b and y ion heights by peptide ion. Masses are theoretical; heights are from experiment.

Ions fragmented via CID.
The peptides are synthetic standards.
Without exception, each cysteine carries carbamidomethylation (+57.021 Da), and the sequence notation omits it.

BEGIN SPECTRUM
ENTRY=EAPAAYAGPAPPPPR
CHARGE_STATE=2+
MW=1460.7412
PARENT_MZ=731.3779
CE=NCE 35
- (272.172, 1) (y2+)
- (369.177, 6) (b4+)
- (440.214, 5) (b5+)
- (466.277, 8) (y4+)
- (563.330, 71) (y5+)
- (603.277, 12) (b6+)
- (631.338, 100) (y13++)
- (634.367, 2) (y6+)
- (666.857, 1) (y14++)
- (674.314, 25) (b7+)
- (788.441, 47) (y8+)
- (859.478, 29) (y9+)
- (899.426, 33) (b10+)
- (996.479, 3) (b11+)
- (1022.542, 19) (y10+)
- (1093.531, 7) (b12+)
- (1261.669, 1) (y13+)
END SPECTRUM

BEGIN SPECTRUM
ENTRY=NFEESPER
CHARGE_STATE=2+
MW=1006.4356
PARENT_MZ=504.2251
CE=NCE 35
- (175.119, 5) (y1+)
- (262.119, 39) (b2+)
- (304.162, 2) (y2+)
- (373.669, 1) (y6++)
- (391.161, 37) (b3+)
- (401.214, 16) (y3+)
- (447.204, 20) (y7++)
- (488.246, 34) (y4+)
- (520.204, 12) (b4+)
- (607.236, 6) (b5+)
- (617.289, 40) (y5+)
- (704.289, 1) (b6+)
- (746.332, 100) (y6+)
- (833.331, 4) (b7+)
- (893.400, 2) (y7+)
END SPECTRUM

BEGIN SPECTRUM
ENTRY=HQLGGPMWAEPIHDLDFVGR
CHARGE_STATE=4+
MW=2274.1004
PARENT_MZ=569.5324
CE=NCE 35
- (232.140, 2) (y2+)
- (295.656, 9) (b6++)
- (331.209, 3) (y3+)
- (361.176, 7) (b7++)
- (390.208, 2) (y10+++)
- (436.230, 2) (b4+)
- (454.216, 42) (b8++)
- (456.902, 6) (y12+++)
- (478.277, 4) (y4+)
- (479.741, 4) (y8++)
- (489.734, 19) (b9++)
- (493.252, 19) (b5+)
- (518.928, 63) (y13+++)
- (523.914, 2) (b14+++)
- (554.256, 14) (b10++)
- (561.608, 5) (b15+++)
- (584.809, 33) (y10++)
- (593.304, 4) (y5+)
- (594.959, 7) (y15+++)
- (599.951, 3) (b16+++)
- (613.966, 1) (y16+++)
- (632.974, 1) (y17+++)
- (649.330, 51) (y11++)
- (681.996, 2) (b18+++)
- (684.849, 100) (y12++)
- (713.354, 1) (y19+++)
- (721.345, 37) (b7+)
- (777.889, 81) (y13++)
- (785.367, 3) (b14++)
- (821.415, 1) (y7+)
- (841.909, 2) (b15++)
- (843.409, 7) (y14++)
- (899.422, 7) (b16++)
- (907.424, 5) (b8+)
- (972.957, 2) (b17++)
END SPECTRUM

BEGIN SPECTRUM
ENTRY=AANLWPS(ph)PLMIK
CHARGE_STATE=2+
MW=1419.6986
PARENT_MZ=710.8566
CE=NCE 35
- (257.124, 4) (b3+)
- (260.197, 4) (y2+)
- (370.208, 9) (b4+)
- (384.690, 3) (y6++)
- (391.237, 5) (y3+)
- (526.256, 2) (y8++)
- (556.288, 44) (b5+)
- (582.798, 3) (y9++)
- (601.374, 8) (y5+)
- (639.819, 1) (y10++)
- (653.341, 13) (b6+)
- (675.338, 3) (y11++)
- (768.373, 11) (y6+)
- (820.339, 2) (b7+)
- (865.425, 100) (y7+)
- (917.392, 3) (b8+)
- (1030.476, 1) (b9+)
- (1051.505, 19) (y8+)
- (1161.516, 2) (b10+)
- (1164.589, 2) (y9+)
- (1274.600, 5) (b11+)
END SPECTRUM

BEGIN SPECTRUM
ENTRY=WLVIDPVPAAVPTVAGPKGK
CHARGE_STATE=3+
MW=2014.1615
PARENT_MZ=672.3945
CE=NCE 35
- (300.171, 20) (b2+)
- (399.239, 14) (b3+)
- (427.758, 2) (y9++)
- (512.323, 4) (b4+)
- (596.856, 10) (y13++)
- (627.350, 8) (b5+)
- (694.917, 53) (y15++)
- (752.430, 34) (y16++)
- (808.972, 65) (y17++)
- (854.509, 3) (y9+)
- (858.506, 100) (y18++)
- (915.048, 5) (y19++)
- (1192.705, 2) (y13+)
END SPECTRUM

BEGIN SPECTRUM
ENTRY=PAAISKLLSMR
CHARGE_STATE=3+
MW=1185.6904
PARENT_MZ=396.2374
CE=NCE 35
- (169.097, 17) (b2+)
- (175.119, 14) (y1+)
- (197.099, 2) (y3++)
- (240.134, 11) (b3+)
- (253.641, 3) (y4++)
- (284.676, 3) (b6++)
- (306.159, 4) (y2+)
- (310.183, 13) (y5++)
- (341.218, 18) (b7++)
- (353.218, 14) (b4+)
- (374.231, 6) (y6++)
- (417.747, 17) (y7++)
- (440.250, 9) (b5+)
- (441.276, 3) (b9++)
- (474.289, 19) (y8++)
- (506.276, 61) (y4+)
- (506.797, 17) (b10++)
- (509.808, 100) (y9++)
- (545.326, 63) (y10++)
- (568.345, 18) (b6+)
- (619.360, 27) (y5+)
- (681.429, 3) (b7+)
- (747.455, 2) (y6+)
- (834.487, 4) (y7+)
END SPECTRUM